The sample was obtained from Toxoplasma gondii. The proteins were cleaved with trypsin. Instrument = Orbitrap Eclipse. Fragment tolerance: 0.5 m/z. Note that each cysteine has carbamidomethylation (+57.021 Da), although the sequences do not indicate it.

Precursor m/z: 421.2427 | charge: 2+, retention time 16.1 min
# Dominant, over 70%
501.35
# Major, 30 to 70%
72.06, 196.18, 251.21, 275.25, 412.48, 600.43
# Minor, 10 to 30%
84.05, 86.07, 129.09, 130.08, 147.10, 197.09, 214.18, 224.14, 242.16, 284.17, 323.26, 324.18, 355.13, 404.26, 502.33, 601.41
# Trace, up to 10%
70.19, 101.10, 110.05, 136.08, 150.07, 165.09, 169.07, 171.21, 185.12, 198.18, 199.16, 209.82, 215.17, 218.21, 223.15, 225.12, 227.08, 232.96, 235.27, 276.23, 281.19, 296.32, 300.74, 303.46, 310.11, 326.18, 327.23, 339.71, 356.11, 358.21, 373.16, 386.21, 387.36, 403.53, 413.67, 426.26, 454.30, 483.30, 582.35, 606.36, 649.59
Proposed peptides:
1. QIVPEGAK - confident
Modifications: none; Error: +0.4 ppm; Intensity explained: 66%; Backbone bonds with an ion: 6 of 7; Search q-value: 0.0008; Measured neutral mass: 840.471 Da; Residues the ladder does not order: Q1-I2
Peak labels: 70.19 [immonium P]; 72.06 [immonium V]; 86.07 [immonium L/I]; 101.10 [a1]; 129.09 [y1-H2O]; 147.10 [y1]; 214.18 [a2]; 218.21 [y2]; 224.14 [b2-H2O]; 242.16 [b2]; 251.21 [y5 2+]; 275.25 [y3]; 323.26 [b3-H2O]; 386.21 [y4-H2O]; 404.26 [y4]; 412.48 [precursor-H2O 2+]; 483.30 [y5-H2O]; 501.35 [y5]; 502.33 [y5 M+1]; 582.35 [y6-H2O]; 600.43 [y6]; 601.41 [y6 M+1]; 606.36 [b6-H2O]